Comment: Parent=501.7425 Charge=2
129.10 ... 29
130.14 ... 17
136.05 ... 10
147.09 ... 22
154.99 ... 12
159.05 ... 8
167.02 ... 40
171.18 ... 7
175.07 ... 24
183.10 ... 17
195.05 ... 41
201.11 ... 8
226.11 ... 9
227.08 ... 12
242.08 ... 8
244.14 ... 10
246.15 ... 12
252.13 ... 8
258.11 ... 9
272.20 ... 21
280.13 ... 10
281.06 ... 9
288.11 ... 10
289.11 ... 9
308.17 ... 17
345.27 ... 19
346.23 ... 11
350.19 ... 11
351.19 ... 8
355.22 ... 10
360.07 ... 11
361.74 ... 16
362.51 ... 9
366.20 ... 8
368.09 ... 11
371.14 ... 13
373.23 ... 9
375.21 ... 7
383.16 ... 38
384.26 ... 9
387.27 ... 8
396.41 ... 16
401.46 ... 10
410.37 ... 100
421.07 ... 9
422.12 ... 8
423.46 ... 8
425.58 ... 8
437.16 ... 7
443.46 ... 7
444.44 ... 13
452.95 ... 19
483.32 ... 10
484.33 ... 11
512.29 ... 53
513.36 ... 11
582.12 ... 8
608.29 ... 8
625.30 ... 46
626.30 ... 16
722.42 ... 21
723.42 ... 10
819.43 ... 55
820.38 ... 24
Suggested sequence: LS(+79.97)PLEHAR [near certain, 99%]
Elemental formula: C40H68N13O15P | Theoretical neutral mass: 1001.4695 Da | Explained intensity: 32% | Protein match: Rho GTPase-activating protein 44 (Arhgap44, Q5SSM3) | Protein positions: 788-795
Fragment assignments: 175.07: y1, 183.10: b2-H3PO4, 246.15: y2, 280.13: b3-H3PO4, 281.06: b2, 350.19: a3, 360.07: b3-H2O, 361.74: y6^2+, 383.16: y3, 384.26: y3 isotope, 452.95: precursor-H3PO4^2+, 512.29: y4, 513.36: y4 isotope, 608.29: y5-NH3, 625.30: y5, 626.30: y5 isotope, 722.42: y6, 723.42: y6 isotope

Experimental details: Sample origin: Mus musculus. Instrument: Orbitrap Fusion Lumos. Expect fragment mass errors of up to 0.5 m/z.